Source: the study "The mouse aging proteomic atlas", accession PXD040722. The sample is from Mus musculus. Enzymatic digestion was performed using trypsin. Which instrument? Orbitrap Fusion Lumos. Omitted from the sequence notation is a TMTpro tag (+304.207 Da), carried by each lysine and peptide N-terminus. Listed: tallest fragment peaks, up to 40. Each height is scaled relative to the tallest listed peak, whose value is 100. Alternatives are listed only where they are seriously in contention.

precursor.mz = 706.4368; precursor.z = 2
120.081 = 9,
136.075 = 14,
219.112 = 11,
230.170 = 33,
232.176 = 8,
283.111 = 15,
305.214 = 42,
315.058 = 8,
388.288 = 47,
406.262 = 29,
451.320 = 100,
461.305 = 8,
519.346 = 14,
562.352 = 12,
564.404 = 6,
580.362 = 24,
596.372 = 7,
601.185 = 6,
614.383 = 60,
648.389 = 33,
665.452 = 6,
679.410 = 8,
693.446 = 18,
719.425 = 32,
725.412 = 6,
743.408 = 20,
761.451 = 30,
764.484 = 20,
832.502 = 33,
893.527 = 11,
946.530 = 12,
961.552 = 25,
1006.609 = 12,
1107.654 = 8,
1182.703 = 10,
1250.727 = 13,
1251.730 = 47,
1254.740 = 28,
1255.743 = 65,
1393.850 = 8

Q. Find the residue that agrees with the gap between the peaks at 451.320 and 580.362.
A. Subtraction gives 129.042, which matches the residue mass of glutamate (E) (129.043).

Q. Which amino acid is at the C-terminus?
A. Lysine, symbol K.

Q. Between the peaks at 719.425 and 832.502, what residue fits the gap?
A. Between the peaks lies a gap of 113.077, matching leucine or isoleucine (L/I), for which the residue mass is 113.084.

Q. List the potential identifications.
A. TLEALEK
Confidence: firm

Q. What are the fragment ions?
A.
mz,ion
451.320,y1
305.214,tag ion
648.389,b3
832.502,b5
719.425,b4
406.262,b1
961.552,b6
580.362,y2
764.484,y4
693.446,y3
519.346,b2
1006.609,y6
562.352,y2-H2O
893.527,y5

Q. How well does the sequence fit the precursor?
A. Theory gives m/z 706.4362; the error is then +0.8 ppm.

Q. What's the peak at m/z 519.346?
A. m/z 519.346 is identified as b2, representing the first 2 residues (TL), charge 1+.

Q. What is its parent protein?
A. Mast cell-expressed membrane protein 1 (Mcemp1, Q9D8U6), residues 169 to 175 (shared; other genes: 1).